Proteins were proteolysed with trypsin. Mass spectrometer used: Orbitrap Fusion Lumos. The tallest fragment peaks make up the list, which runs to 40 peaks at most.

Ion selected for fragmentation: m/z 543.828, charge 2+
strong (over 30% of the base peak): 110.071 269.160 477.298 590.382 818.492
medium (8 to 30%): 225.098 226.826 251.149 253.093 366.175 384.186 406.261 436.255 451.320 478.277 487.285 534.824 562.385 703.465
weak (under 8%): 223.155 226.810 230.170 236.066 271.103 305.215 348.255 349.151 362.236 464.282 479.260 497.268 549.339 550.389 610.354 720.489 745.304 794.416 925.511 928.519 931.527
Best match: [TMTpro]-TALIDHL
Conf.: 0.99
Formula: C43[13C]7H84N10[15N]2O14
Calculated mass: 1085.6405 Da
Bonds covered: 6 of 6
Measured neutral mass: 1085.641 Da
Fragment assignments:
110.07: immonium H
225.10: int(DH-CO)
251.15: y2-H2O
253.09: int(DH)
269.16: y2
305.22: intact tag
366.18: y3-H2O
384.19: y3
406.26: b1
477.30: b2
478.28: b6++
479.26: y4-H2O
497.27: y4
534.82: p-H2O++
562.39: a3
590.38: b3
610.35: y5
703.47: b4
818.49: b5